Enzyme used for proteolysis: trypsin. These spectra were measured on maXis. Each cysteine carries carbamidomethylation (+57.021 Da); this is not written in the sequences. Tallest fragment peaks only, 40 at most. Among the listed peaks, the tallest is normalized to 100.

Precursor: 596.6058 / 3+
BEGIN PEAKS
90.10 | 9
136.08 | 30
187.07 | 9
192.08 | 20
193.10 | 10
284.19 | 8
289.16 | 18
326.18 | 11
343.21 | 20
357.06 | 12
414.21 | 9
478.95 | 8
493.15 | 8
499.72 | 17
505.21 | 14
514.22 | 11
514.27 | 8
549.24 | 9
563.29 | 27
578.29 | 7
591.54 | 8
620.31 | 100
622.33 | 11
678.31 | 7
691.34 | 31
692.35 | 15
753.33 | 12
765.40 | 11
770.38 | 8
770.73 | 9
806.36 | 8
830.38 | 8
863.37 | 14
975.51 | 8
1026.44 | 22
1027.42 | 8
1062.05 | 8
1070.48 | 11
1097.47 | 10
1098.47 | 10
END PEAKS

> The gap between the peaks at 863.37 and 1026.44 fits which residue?
A residue mass of 163.06, that of tyrosine (Y), matches the observed gap of 163.07.

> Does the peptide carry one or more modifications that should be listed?
None to report.

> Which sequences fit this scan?
GADYARGDGYAAGGYPAR
P(correct): 0.99
Other candidates: n/a

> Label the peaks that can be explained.
343.21: y3+, 563.29: y5+, 620.31: y6+, 691.34: y14++, 830.38: y16++, 806.36: b8+, 863.37: b9+, 1026.44: b10+, 1097.47: b11+, 549.24: b11++, 326.18: y3-NH3+, 505.21: b10-NH3++, 187.07: internal AD, 1098.47: b11+ 13C

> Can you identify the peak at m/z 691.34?
The signal at m/z 691.34 corresponds to y14++, namely the last 14 residues (ARGDGYAAGGYPAR), charge 2+.

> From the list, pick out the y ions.
y3, y5, y6, y14 and y16.